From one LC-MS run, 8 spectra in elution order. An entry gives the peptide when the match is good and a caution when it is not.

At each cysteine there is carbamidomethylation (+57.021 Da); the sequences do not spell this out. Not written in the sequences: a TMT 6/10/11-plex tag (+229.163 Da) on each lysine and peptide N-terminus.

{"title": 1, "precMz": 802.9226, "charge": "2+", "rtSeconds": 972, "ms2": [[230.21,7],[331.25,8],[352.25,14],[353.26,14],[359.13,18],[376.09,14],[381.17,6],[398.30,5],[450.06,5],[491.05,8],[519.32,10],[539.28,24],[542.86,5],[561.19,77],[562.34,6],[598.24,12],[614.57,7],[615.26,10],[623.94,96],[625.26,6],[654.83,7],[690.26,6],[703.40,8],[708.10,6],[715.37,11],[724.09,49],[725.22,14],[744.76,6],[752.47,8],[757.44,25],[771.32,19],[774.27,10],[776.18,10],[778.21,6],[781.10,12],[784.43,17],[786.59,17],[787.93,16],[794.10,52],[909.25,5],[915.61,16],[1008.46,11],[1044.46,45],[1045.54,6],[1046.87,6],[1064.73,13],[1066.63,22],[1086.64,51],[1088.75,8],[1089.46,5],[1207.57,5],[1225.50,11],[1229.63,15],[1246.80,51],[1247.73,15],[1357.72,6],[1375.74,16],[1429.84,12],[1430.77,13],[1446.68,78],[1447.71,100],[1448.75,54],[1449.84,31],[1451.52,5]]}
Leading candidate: ECPSVLEYK with a sodium ion in place of a proton (+21.982 Da); the site is not settled (confidence 90%)
Labelled peaks: 331.25: a1; 359.13: b1; 376.09: y1; 519.32: b2; 539.28: y2; 598.24: b3-H2O; 623.94: y8^2; 690.26: y3; 703.40: b4; 784.43: b5-H2O; 786.59: y4-NH3; 794.10: p-H2O^2; 915.61: b6; 1066.63: b7; 1086.64: y7; 1229.63: b8; 1246.80: y8; 1247.73: y8+i

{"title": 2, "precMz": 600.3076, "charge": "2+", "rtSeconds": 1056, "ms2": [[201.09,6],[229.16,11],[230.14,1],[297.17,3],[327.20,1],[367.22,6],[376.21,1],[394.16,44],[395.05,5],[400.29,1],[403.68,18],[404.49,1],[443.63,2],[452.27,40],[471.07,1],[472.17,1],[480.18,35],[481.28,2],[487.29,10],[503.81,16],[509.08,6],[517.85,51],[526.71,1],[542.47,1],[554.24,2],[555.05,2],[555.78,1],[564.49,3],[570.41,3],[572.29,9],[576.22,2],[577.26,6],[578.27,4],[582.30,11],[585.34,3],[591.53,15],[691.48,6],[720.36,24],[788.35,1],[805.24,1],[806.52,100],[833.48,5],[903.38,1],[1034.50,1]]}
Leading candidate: HLPNDPMF (confidence 99%)
Labelled peaks: 297.17: y2; 367.22: b1; 394.16: y3; 395.05: y3+i; 403.68: b5^2; 452.27: a2; 480.18: b2; 481.28: b2+i; 509.08: y4; 517.85: b7^2; 577.26: b3; 591.53: p-H2O^2; 691.48: b4; 720.36: y6; 806.52: b5; 833.48: y7

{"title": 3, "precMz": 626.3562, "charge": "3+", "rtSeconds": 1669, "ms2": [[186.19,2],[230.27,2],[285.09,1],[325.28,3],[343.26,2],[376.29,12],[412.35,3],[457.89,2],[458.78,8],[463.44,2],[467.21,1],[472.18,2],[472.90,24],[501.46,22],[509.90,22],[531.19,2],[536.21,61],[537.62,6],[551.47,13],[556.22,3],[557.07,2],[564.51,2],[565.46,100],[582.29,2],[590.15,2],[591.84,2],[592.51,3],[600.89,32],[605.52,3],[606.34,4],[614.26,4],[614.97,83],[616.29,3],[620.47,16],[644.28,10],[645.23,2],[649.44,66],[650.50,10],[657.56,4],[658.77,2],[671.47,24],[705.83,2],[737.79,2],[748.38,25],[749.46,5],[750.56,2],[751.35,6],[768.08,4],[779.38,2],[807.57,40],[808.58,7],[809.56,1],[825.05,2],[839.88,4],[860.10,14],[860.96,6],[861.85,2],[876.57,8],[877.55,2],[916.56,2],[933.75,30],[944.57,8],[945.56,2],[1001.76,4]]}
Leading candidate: LMGLYHGQVLCK (confidence 99%)
Labelled peaks: 325.28: y3^2; 376.29: y1; 472.90: b6^2; 501.46: b7^2; 531.19: b3; 536.21: y2 or y7^2; 565.46: b8^2; 614.97: b9^2; 620.47: p-H2O^3; 644.28: b4; 645.23: b4+i; 649.44: y3; 650.50: y3+i; 671.47: b10^2; 748.38: y4; 749.46: y4+i; 751.35: b11^2; 768.08: y11^2; 807.57: b5; 808.58: b5+i; 876.57: y5; 877.55: y5+i; 933.75: y6; 944.57: b6; 945.56: b6+i; 1001.76: b7

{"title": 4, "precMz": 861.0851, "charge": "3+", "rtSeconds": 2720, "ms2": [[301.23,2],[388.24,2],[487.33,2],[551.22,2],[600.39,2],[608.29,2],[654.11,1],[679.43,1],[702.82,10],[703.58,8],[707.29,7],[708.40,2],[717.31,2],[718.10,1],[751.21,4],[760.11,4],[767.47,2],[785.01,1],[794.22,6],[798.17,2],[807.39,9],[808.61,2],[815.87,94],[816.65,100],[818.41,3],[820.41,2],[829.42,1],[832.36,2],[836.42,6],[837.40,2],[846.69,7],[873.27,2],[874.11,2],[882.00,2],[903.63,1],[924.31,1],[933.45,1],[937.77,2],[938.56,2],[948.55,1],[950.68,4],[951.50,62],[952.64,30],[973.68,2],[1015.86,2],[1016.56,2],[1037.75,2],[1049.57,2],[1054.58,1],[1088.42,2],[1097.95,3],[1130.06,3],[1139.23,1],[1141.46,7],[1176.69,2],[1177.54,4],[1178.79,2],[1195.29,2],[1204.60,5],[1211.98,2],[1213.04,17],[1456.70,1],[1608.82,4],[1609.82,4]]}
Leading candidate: unassigned

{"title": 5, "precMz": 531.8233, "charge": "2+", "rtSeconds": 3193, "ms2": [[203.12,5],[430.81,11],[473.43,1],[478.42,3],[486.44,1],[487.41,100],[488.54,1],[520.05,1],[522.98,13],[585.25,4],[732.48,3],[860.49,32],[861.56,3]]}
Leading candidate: LLEFQLA (confidence 98%)
Labelled peaks: 203.12: y2; 478.42: y4; 522.98: p-H2O^2; 585.25: b3; 732.48: b4; 860.49: b5; 861.56: b5+i

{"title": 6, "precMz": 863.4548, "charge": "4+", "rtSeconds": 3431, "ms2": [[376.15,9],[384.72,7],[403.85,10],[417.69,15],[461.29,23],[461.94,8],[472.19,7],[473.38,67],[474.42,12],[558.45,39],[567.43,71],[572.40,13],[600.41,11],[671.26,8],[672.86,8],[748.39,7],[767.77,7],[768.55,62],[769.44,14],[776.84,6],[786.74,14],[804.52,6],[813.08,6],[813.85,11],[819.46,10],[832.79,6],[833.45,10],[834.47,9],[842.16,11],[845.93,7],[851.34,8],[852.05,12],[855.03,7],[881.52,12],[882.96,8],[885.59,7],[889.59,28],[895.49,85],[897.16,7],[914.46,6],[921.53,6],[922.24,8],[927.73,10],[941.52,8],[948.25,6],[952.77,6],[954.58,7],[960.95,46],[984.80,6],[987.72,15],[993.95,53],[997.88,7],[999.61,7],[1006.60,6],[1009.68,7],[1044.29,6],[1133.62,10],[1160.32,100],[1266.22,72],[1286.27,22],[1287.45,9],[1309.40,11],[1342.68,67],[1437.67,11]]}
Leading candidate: NGAAGPHSPDPLLDEQAFGDLTDLPVVPK plus a sodium ion in place of a proton (+21.982 Da), site not determined (confidence 90%)
Labelled peaks: 384.72: y5^2; 417.69: b7^2; 461.29: b8^2; 472.19: b3; 473.38: y2; 474.42: y2+i; 567.43: b10^2; 572.40: y3; 600.41: b5; 768.55: y5; 769.44: y5+i; 786.74: b14^2; 842.16: b15-H2O^2; 881.52: y6; 921.53: b8; 941.52: b17-H2O^2; 993.95: y26^3; 1133.62: b10; 1309.40: y22^2

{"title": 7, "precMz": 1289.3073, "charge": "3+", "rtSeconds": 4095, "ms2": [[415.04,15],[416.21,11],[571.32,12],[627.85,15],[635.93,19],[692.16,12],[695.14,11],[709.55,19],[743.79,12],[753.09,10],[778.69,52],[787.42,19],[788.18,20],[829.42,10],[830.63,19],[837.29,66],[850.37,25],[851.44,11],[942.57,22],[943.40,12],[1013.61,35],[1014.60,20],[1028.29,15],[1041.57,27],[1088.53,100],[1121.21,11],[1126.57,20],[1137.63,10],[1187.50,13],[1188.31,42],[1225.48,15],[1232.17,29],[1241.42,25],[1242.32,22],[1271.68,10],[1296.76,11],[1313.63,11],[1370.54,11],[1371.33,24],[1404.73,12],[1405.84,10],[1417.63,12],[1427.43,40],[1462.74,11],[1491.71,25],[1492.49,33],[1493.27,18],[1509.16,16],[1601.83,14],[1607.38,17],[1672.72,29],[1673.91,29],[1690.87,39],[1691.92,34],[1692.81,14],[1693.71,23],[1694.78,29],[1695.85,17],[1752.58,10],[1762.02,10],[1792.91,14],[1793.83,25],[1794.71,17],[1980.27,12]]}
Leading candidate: DAFEHIVTQFSSVPVSVVSDSYDIYNACEK at M+1 (confidence 35%) or something unlisted (confidence 65%)
Labelled peaks: 635.93: b9^2; 692.16: b4; 709.55: b10^2; 753.09: b11^2; 829.42: b5; 850.37: y5; 851.44: y5+i; 942.57: b6; 943.40: b6+i; 1013.61: y6; 1014.60: y6+i; 1028.29: b17-H2O^2; 1041.57: b7; 1121.21: b19-H2O^2; 1126.57: y7; 1137.63: y18^2; 1187.50: b20^2; 1241.42: y8; 1242.32: y8+i; 1370.54: b23^2; 1404.73: y9; 1405.84: y9+i; 1417.63: b10 or b24-H2O^2; 1491.71: y10; 1690.87: b13; 1691.92: b13+i; 1693.71: y12; 1694.78: y12+i; 1792.91: y13

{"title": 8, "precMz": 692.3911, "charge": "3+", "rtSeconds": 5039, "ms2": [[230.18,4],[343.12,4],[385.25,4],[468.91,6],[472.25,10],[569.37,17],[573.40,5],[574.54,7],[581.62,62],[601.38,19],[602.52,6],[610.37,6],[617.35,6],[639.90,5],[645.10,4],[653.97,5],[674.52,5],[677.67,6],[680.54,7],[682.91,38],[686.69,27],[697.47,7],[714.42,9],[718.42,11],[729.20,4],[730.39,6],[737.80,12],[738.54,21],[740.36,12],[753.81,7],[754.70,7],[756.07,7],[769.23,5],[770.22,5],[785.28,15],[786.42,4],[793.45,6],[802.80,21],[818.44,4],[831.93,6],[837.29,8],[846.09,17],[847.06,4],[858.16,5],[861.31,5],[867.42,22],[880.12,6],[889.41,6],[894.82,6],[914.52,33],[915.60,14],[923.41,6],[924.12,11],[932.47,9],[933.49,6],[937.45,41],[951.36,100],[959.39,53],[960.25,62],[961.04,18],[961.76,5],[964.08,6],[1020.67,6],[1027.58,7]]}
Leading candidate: unknown

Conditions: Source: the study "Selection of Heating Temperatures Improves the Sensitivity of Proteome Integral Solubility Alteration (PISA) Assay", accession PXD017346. Derived from Homo sapiens. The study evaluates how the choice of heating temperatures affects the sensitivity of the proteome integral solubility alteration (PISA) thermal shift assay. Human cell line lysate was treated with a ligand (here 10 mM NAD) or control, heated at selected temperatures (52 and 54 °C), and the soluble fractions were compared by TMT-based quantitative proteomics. Experimental condition: material: cell line lysate. Proteolysis was carried out with trypsin. Fragmentation: CID; instrument: Orbitrap Fusion. MS2 resolution: low (0.5 m/z tolerance).